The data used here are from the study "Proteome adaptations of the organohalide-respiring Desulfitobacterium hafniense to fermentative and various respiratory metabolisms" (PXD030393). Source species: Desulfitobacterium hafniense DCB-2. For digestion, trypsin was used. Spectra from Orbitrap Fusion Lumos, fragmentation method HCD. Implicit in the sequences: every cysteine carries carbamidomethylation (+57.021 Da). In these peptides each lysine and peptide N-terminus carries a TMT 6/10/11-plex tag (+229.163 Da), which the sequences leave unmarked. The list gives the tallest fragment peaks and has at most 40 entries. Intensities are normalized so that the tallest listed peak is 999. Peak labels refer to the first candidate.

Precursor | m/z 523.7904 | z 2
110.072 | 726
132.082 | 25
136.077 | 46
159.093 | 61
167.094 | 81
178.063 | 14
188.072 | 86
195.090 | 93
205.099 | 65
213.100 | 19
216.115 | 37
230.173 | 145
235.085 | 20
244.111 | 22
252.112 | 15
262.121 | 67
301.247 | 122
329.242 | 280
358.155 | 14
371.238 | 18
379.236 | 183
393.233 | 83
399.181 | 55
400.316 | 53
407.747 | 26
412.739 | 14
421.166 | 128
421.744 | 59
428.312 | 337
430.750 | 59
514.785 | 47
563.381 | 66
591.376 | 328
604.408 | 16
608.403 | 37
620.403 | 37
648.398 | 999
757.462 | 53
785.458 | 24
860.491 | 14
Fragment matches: [(205.099, "y1"), (262.121, "y2"), (399.181, "y3"), (329.242, "b1"), (428.312, "b2"), (591.376, "b3"), (648.398, "b4"), (785.458, "b5"), (393.233, "b5^2"), (421.744, "b6^2"), (244.111, "y2-H2O"), (412.739, "b6-H2O^2"), (301.247, "a1"), (400.316, "a2"), (563.381, "a3"), (620.403, "a4"), (757.462, "a5"), (514.785, "precursor-H2O^2"), (167.094, "internal GH-CO"), (195.090, "internal GH"), (252.112, "internal GHG"), (358.155, "internal YGH"), (110.072, "imm H"), (136.077, "imm Y"), (159.093, "imm W"), (230.173, "intact tag")]
Potential peptides:
1. VVYGHGW (confidence 0.98)
Mods: only the fixed ones; Elemental formula: C48[13C]4H72N11[15N]O11; Precursor mass error: +10.9 ppm; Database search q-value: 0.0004; Organism: Desulfitobacterium hafniense; Observed mass: 1045.566 Da; Specificity: one end was not made by the enzyme